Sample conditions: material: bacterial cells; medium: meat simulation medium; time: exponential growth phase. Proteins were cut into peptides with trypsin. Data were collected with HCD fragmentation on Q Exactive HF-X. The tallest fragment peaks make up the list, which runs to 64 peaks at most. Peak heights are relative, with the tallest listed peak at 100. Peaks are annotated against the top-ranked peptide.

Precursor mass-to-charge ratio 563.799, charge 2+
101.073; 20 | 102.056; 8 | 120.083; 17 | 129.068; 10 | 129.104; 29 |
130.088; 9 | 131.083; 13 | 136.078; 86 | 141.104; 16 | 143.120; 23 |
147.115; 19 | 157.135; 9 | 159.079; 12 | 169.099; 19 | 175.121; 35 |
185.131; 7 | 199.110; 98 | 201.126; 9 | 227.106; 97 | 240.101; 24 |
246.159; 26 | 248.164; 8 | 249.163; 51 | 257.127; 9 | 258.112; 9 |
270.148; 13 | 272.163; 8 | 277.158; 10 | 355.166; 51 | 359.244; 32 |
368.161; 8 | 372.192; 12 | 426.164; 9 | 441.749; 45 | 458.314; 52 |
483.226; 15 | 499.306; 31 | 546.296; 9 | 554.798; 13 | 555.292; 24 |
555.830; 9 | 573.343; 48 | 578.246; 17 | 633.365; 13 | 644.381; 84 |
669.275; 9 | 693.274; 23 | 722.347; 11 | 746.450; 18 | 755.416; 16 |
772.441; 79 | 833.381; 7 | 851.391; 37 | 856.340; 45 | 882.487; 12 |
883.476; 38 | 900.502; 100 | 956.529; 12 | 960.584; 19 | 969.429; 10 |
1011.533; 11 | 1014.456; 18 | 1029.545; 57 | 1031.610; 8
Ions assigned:
- Q immonium, 101.07
- E immonium, 102.06
- internal IA-CO, 157.14
- y1+, 175.12
- internal IA, 185.13
- a2+, 199.11
- b2+, 227.11
- internal EQ-H2O, 240.10
- y2+, 246.16
- internal QQ, 257.13
- internal EQ, 258.11
- b3+, 355.17
- y3+, 359.24
- y8-H2O++, 441.75
- y4+, 458.31
- b4+, 483.23
- parent-H2O++, 554.80
- parent-NH3++, 555.29
- y5+, 573.34
- y6+, 644.38
- y7-NH3+, 755.42
- y7+, 772.44
- y8-H2O+, 882.49
- y8-NH3+, 883.48
- y8+, 900.50
- y9-H2O+, 1011.53
- y9+, 1029.55
Best hit: PEQQADVIAR (prob. 0.90)
Modifications: none
Formula: C47H79N15O17
Intensity explained: 60%